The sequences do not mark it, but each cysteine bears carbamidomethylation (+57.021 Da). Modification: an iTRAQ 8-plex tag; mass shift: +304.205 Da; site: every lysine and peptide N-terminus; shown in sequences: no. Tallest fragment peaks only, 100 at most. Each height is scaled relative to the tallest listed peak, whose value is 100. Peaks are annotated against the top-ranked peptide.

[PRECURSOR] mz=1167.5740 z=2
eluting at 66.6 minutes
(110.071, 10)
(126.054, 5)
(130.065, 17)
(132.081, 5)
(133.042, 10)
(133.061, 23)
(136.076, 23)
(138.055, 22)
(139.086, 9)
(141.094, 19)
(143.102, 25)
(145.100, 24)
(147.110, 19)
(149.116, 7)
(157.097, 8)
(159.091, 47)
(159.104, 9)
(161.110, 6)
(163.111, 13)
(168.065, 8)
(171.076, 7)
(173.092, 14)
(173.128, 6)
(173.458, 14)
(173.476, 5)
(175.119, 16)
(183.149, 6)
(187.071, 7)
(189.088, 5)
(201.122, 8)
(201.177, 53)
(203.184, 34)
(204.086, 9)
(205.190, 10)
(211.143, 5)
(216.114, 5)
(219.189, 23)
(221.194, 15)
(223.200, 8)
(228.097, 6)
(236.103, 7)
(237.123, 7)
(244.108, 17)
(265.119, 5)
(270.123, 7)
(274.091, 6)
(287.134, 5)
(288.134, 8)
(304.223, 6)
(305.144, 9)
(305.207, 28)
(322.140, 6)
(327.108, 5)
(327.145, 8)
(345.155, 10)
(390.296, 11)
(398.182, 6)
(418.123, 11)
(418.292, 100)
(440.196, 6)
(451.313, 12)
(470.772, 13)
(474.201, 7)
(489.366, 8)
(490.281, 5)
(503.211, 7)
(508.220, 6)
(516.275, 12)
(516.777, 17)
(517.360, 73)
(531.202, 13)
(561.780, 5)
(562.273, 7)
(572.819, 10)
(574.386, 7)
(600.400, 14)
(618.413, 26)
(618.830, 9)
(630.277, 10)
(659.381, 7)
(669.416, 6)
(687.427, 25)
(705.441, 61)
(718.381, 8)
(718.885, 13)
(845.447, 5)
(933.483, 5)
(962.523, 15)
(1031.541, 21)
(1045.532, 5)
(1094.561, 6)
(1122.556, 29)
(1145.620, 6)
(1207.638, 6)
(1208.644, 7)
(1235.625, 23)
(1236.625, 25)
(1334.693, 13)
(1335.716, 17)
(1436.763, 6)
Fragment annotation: 133.042 = Imm-C(cam) | 133.061 = y1 | 136.076 = Imm-Y | 159.091 = Imm-W | 187.071 = y2-NH3 | 287.134 = y3-H2O | 305.144 = y3 | 322.140 = int(TYG) | 327.145 = int(GWT-H2O) | 345.155 = int(GWT) | 390.296 = a1 | 418.123 = int(PCC) | 418.292 = b1 | 474.201 = y4-NH3 | 489.366 = a2 | 508.220 = int(TYGW) | 517.360 = b2 | 531.202 = int(PCCI) | 600.400 = b3-H2O | 618.413 = b3 | 687.427 = b4-H2O | 705.441 = b4 | 962.523 = b6 | 1094.561 = a7 | 1122.556 = b7 | 1207.638 = a8 | 1208.644 = a8 isotope | 1235.625 = b8 | 1236.625 = b8 isotope | 1334.693 = b9
Best match: LVTSPCCIVTSTYGWTAN
Estimated confidence: 99%
Monoisotopic mass: 2333.1339 Da
Explained intensity: 45%
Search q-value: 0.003
Measured neutral mass: 2333.133 Da
Order not shown by the fragments: P5-C6, T10-W15, T16-A17

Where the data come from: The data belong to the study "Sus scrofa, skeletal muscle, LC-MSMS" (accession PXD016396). The sample material stems from Sus scrofa domesticus. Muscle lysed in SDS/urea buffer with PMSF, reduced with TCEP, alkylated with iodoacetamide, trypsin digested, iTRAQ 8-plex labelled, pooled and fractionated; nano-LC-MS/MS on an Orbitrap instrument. Sample details: run type: fraction series; strain: Duroc x Landrace x Large White crossbred; material: longissimus dorsi skeletal muscle; multiplexed diets: control (1.31% lysine), lysine deficiency (0.83% lysine), lysine rescue, pooled reference; fraction: 12. Digestion: trypsin. Spectra were acquired by HCD fragmentation; the instrument was Orbitrap Fusion.